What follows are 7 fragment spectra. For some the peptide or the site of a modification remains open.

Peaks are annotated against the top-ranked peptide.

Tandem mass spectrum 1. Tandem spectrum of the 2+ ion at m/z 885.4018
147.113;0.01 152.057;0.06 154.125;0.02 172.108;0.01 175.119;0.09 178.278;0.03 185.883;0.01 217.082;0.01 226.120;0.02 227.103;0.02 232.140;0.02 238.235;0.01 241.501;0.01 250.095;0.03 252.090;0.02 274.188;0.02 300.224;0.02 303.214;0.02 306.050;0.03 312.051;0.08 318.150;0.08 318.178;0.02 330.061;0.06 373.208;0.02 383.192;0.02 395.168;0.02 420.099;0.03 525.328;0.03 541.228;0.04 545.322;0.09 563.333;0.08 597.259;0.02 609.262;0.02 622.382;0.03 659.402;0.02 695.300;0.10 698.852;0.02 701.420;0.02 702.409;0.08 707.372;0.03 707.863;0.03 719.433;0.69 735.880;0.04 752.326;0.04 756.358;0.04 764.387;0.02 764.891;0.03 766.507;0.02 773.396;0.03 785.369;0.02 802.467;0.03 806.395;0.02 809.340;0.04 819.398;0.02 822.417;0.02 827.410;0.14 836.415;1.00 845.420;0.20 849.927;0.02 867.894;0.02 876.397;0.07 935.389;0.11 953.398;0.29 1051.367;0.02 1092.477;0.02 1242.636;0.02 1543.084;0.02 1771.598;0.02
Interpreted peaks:
175.119: y1
525.328: y4
622.382: y5
719.433: y6
756.358: y14^2+
597.259: b8
1051.367: b12
702.409: y6-NH3
802.467: y7-H3PO4
707.372: y14-H3PO4^2+
735.880: y15-H3PO4^2+
764.387: y16-H3PO4^2+
395.168: b6-H2O
953.398: b12-H3PO4
836.415: parent-H3PO4^2+
876.397: parent-H2O^2+
217.082: int. SE
545.322: int. PPPPR
707.863: y14-H3PO4^2+ iso1
764.891: y16-H3PO4^2+ iso1
Putative peptide: SGGGPGPSGSET[+79.9663]PPPPRR, 0.90; or SGGGPGPSGS[+79.9663]ETPPPPRR, 0.05
Positional isomers that this scan does not fully resolve.

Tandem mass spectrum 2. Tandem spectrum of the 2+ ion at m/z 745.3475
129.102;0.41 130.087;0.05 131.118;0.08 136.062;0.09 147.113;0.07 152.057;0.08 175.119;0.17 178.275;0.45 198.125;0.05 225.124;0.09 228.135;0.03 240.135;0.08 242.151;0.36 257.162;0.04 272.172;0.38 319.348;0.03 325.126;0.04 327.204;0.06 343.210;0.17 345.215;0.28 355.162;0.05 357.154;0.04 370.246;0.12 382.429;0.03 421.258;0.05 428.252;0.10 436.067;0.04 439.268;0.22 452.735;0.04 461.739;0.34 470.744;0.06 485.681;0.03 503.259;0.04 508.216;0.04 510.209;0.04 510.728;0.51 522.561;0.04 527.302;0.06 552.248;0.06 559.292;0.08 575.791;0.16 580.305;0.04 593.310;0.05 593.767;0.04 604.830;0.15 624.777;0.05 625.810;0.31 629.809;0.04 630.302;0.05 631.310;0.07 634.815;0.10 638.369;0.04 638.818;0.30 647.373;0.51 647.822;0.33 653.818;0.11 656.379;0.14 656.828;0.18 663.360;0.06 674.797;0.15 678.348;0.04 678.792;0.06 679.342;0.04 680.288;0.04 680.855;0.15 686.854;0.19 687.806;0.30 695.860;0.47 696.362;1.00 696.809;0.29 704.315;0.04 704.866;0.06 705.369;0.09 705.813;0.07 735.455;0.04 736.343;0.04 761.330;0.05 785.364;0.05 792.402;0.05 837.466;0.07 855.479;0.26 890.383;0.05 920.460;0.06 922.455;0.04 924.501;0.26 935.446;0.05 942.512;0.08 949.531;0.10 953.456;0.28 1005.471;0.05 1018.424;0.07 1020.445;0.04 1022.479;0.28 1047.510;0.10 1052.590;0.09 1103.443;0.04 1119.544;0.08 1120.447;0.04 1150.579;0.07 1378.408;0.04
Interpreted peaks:
147.113: y1
345.215: y3
785.364: y6
953.456: y8
1120.447: y9
624.777: y10^2+
242.151: b2
370.246: b3
129.102: y1-H2O
130.087: y1-NH3
327.204: y3-H2O
428.252: y4-H3PO4
508.216: y4-H2O
559.292: y5-H3PO4
855.479: y8-H3PO4
935.446: y8-H2O
1022.479: y9-H3PO4
1150.579: y10-H3PO4
575.791: y10-H3PO4^2+
680.288: y11-NH3^2+
225.124: b2-NH3
439.268: b4-H3PO4
735.455: b7-H3PO4
1047.510: b9-H3PO4
696.362: parent-H3PO4^2+
736.343: parent-H2O^2+
Putative peptide: LQKS[+79.9663]PAKMT[+79.9663]PTK, 0.99

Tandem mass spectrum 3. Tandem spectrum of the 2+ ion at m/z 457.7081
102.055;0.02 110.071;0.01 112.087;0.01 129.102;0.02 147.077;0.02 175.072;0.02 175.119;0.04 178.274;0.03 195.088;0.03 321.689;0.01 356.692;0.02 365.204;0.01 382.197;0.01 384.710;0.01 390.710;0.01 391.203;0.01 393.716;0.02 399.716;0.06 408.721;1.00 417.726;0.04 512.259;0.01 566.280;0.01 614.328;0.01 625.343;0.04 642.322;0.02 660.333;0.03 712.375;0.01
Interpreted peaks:
175.119: y1
175.072: b2
321.689: y5-H3PO4^2+
365.204: y6-H3PO4^2+
642.322: b6-H3PO4
147.077: a2
408.721: parent-H3PO4^2+
102.055: imm(E)
112.087: imm(R-NH3)
Putative peptide: SSLS[+79.9663]RER, 0.98

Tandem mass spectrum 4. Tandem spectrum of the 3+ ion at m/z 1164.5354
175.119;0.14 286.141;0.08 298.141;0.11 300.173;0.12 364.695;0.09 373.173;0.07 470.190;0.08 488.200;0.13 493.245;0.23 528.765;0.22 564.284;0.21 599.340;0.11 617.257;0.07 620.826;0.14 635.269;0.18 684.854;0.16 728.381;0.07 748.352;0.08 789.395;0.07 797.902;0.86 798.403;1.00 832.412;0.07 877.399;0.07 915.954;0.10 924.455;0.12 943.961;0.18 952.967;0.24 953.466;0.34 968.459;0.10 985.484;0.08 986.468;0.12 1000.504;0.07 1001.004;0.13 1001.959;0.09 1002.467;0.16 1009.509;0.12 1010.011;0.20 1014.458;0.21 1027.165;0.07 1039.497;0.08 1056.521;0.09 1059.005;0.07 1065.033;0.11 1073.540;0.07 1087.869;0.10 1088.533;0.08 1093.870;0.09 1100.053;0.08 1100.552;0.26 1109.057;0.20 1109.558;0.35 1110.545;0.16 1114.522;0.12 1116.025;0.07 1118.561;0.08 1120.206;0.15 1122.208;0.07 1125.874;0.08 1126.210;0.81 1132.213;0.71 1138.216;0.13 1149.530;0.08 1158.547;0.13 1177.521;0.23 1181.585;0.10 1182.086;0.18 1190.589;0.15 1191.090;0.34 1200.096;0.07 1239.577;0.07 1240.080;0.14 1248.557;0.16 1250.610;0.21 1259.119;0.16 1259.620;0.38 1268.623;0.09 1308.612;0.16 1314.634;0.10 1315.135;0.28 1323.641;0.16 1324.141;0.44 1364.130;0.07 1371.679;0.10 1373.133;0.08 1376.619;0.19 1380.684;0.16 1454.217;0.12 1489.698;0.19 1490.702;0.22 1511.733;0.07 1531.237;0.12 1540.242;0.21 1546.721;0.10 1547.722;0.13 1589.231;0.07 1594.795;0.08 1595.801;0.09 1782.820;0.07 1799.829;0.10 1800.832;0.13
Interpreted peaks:
175.119: y1
599.340: y6
300.173: y6^2+
728.381: y7
364.695: y7^2+
985.484: y10
493.245: y10^2+
1056.521: y11
528.765: y11^2+
564.284: y12^2+
620.826: y13^2+
684.854: y14^2+
1594.795: y16
797.902: y16^2+
1001.959: y20^2+
1239.577: y24^2+
1126.210: y32^3+
373.173: b4
488.200: b5
635.269: b6
748.352: b7
877.399: b8
1014.458: b9
1177.521: b10
1248.557: b11
1376.619: b12
1489.698: b13
1546.721: b14
968.459: y10-NH3
1039.497: y11-NH3
789.395: y16-NH3^2+
832.412: y17-H3PO4^2+
924.455: y19-H3PO4^2+
952.967: y20-H3PO4^2+
1009.509: y21-H3PO4^2+
1073.540: y22-H3PO4^2+
1109.057: y23-H3PO4^2+
1149.530: y23-NH3^2+
1190.589: y24-H3PO4^2+
1259.119: y25-H3PO4^2+
1323.641: y26-H3PO4^2+
298.141: b3-H2O
470.190: b5-H2O
617.257: b6-H2O
1799.829: b17-H3PO4
986.468: a9
286.141: int. LGD
798.403: y16^2+ iso1
953.466: y20-H3PO4^2+ iso1
1002.467: y20^2+ iso1
1010.011: y21-H3PO4^2+ iso1
1109.558: y23-H3PO4^2+ iso1
1191.090: y24-H3PO4^2+ iso1
1240.080: y24^2+ iso1
1259.620: y25-H3PO4^2+ iso1
1324.141: y26-H3PO4^2+ iso1
1490.702: b13 iso1
1547.722: b14 iso1
1595.801: y16 iso1
1800.832: b17-H3PO4 iso1
Putative peptide: DSLGDFIEHYAQLGPSS[+79.9663]PEQLAAGAEEGGGPRR, 0.95

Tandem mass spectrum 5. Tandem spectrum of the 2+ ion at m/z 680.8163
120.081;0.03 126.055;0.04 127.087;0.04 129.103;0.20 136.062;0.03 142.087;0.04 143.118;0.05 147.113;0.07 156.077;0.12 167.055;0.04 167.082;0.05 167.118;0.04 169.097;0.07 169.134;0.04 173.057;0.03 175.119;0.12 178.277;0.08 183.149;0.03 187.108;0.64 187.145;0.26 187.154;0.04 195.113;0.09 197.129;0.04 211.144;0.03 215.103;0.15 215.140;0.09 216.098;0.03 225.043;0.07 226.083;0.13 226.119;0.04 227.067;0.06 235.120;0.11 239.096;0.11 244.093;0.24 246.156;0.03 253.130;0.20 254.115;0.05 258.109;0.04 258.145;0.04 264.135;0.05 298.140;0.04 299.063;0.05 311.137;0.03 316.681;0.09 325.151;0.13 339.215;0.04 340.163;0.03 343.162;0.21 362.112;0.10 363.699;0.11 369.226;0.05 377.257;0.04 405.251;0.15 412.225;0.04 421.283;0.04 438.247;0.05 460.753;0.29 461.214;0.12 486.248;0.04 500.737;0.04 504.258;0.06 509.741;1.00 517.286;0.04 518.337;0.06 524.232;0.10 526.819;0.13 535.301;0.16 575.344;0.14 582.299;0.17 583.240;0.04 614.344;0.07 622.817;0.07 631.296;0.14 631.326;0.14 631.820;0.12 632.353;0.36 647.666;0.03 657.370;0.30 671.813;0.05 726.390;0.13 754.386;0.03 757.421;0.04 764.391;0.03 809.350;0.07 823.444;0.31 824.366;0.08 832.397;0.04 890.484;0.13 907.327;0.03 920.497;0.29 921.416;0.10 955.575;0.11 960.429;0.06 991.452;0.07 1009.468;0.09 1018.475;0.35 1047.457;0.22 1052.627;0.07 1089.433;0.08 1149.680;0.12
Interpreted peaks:
175.119: y1
246.156: y2
657.370: y6
824.366: y7
921.416: y8
461.214: y8^2+
1018.475: y9
509.741: y9^2+
244.093: b2
343.162: b3
726.390: y7-H3PO4
363.699: y7-H3PO4^2+
823.444: y8-H3PO4
412.225: y8-H3PO4^2+
920.497: y9-H3PO4
460.753: y9-H3PO4^2+
500.737: y9-H2O^2+
226.083: b2-H2O
227.067: b2-NH3
325.151: b3-H2O
216.098: a2
671.813: parent-H2O^2+
362.112: int. PPS[+79.9663]
Putative peptide: QDVPPS[+79.9663]PSQVAR, 0.99

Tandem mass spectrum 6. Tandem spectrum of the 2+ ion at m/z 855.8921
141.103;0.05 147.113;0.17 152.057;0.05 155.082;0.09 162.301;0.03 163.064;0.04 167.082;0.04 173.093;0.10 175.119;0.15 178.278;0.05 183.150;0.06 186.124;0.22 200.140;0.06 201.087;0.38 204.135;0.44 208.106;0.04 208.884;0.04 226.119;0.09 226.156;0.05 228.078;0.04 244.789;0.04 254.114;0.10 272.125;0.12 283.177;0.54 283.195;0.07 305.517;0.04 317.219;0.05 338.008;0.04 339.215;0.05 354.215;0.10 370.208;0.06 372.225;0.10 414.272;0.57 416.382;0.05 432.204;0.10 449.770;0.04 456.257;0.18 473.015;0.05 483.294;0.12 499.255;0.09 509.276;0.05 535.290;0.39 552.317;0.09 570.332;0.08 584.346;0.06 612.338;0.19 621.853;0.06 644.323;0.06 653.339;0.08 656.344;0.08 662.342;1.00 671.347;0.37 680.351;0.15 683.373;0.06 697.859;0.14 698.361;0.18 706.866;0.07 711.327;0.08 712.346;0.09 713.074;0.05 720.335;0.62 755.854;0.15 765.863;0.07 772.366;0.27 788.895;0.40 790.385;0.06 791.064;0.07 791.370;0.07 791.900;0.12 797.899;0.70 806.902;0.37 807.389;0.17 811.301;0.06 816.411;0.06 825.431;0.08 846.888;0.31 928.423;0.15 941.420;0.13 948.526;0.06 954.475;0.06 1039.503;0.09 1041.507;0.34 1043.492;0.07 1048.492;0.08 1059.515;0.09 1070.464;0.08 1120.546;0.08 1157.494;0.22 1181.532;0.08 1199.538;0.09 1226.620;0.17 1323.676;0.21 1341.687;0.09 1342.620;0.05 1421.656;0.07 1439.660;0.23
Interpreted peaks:
147.113: y1
204.135: y2
317.219: y3
414.272: y4
941.420: y8
1070.464: y9
1157.494: y10
1342.620: y12
1439.660: y13
720.335: y13^2+
755.854: y14^2+
791.370: y15^2+
201.087: b2
272.125: b3
1043.492: b10
186.124: y2-H2O
483.294: y5-H3PO4
570.332: y6-H3PO4
811.301: y7-NH3
1059.515: y10-H3PO4
1341.687: y13-H3PO4
1421.656: y13-H2O
671.347: y13-H3PO4^2+
711.327: y13-H2O^2+
706.866: y14-H3PO4^2+
254.114: b3-H2O
1199.538: b12-H3PO4
173.093: a2
806.902: parent-H3PO4^2+
846.888: parent-H2O^2+
226.119: int. APG
283.177: int. PGK
354.215: int. APGK
370.208: int. PGKS
499.255: int. PGKSE
612.338: int. PGKSEL
Putative peptide: EAAPGKSELC[+57.0215]SS[+79.9663]PLGK, 0.80; or EAAPGKSELC[+57.0215]S[+79.9663]SPLGK, 0.15
Positional isomers that this scan does not fully resolve.

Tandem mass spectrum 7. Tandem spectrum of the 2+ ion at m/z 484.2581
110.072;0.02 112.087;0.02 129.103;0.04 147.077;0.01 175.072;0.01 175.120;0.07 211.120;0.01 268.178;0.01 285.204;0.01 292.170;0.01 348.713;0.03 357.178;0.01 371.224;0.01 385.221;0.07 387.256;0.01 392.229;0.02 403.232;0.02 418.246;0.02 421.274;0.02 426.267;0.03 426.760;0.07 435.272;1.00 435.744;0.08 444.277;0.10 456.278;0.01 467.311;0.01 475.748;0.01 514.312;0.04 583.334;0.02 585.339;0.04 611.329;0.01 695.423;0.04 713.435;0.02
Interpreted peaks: nothing assigned
Putative peptide: not identified

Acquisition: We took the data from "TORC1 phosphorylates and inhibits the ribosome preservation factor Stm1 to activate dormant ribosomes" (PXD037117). The study covers Saccharomyces cerevisiae and Homo sapiens. MS/MS acquired on Orbitrap Fusion Lumos.